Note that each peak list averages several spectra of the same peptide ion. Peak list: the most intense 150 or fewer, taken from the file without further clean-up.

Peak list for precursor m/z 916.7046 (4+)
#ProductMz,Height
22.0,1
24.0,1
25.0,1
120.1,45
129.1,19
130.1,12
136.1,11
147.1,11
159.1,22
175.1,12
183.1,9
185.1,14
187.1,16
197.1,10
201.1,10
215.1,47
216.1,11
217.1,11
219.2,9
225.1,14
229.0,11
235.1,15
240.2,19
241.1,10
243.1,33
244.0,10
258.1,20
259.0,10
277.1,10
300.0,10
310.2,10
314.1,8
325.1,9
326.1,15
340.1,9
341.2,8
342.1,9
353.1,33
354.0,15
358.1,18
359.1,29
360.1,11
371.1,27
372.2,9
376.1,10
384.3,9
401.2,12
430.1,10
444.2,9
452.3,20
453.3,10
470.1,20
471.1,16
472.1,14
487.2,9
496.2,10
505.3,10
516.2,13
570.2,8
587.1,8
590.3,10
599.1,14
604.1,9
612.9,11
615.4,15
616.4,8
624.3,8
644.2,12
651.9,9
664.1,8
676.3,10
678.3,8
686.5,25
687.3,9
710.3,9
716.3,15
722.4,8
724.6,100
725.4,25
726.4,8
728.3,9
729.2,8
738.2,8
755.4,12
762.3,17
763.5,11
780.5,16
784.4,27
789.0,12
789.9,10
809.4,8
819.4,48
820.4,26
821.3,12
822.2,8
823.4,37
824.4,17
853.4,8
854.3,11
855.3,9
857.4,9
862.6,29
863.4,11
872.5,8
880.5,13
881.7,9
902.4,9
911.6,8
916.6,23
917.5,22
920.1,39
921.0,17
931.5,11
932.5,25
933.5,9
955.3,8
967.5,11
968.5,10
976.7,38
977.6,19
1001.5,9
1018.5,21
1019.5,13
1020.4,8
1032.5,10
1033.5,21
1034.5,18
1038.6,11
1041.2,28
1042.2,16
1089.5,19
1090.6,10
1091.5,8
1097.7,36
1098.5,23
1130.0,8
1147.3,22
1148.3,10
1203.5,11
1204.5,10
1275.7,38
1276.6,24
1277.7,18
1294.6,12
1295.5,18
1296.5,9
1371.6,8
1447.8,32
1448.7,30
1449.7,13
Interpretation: EQLVEEGPNNNFVLELDFEPFNASFPRPSLSK
Match probability: 99%
Formula: C166H247N41O53
Theoretical neutral mass: 3662.7893 Da
Share of listed intensity explained: 28%
Cleavages seen: 16 of 31
Source protein: Sucrose synthase 2 (SUS1, P49036)
Marked peaks:
- 724.6: y13²⁺
- 120.1: imm. F
- 920.1: y16²⁺
- 976.7: y17²⁺
- 1097.7: y19²⁺
- 353.1: b3-H2O
- 1447.8: y13
- 1448.7: y13 isotope
- 1041.2: y18²⁺
- 371.1: b3
- 784.4: y7
- 1147.3: y20²⁺
- 1018.5: y9
- 258.1: b2
- 470.1: b4
- 1089.5: y10
- 1019.5: y9 isotope
- 147.1: y1
- 1203.5: y11
- 931.5: y8
- 1204.5: y11 isotope
- 1090.6: y10 isotope
- 728.3: b6
- 710.3: b6-H2O
- 372.2: b3 isotope
- 1371.6: b12

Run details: Species sampled: Zea mays. Ions fragmented via HCD. Low-resolution MS/MS; allow 0.5 m/z on fragment masses.